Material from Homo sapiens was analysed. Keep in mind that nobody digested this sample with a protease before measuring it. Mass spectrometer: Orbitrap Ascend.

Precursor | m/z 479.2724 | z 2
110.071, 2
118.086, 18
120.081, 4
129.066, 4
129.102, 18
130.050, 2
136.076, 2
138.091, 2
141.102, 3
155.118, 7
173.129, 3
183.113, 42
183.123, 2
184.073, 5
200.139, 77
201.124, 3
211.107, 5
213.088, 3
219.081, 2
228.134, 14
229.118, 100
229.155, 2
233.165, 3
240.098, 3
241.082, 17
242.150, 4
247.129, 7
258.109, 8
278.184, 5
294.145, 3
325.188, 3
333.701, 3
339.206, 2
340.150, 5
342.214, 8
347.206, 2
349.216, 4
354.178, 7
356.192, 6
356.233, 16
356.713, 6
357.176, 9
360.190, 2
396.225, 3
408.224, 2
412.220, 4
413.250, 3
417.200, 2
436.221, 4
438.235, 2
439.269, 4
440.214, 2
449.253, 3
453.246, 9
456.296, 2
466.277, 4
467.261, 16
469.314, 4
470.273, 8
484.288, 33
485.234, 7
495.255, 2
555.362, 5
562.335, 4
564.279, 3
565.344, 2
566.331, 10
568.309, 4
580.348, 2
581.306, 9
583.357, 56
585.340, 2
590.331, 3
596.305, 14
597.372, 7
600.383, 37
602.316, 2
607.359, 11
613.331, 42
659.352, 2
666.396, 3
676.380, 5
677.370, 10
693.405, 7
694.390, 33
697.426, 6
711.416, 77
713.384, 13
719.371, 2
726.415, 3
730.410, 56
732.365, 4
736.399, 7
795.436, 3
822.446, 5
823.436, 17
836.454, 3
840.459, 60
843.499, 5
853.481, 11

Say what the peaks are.
118.086 y1 +V; 247.129 y2 +E; 602.316 y6; 730.410 y7 +K; 843.499 y8 +L; 228.134 b2 +NL; 356.233 b3 +K; 413.250 b4 +G; 470.273 b5 +G; 583.357 b6 +L; 711.416 b7 +Q; 840.459 b8 +E; 229.118 y2-H2O; 357.176 y3-H2O; 713.384 y7-NH3; 211.107 b2-NH3; 339.206 b3-NH3; 396.225 b4-NH3; 453.246 b5-NH3; 565.344 b6-H2O; 566.331 b6-NH3; 693.405 b7-H2O; 694.390 b7-NH3; 347.206 b7-H2O++; 822.446 b8-H2O; 823.436 b8-NH3; 412.220 b8-NH3++; 200.139 a2; 555.362 a6; 240.098 QE-H2O internal; 242.150 LQ internal; 258.109 QE internal; 356.192 GGLQ internal

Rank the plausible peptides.
NLKGGLQEV (confident)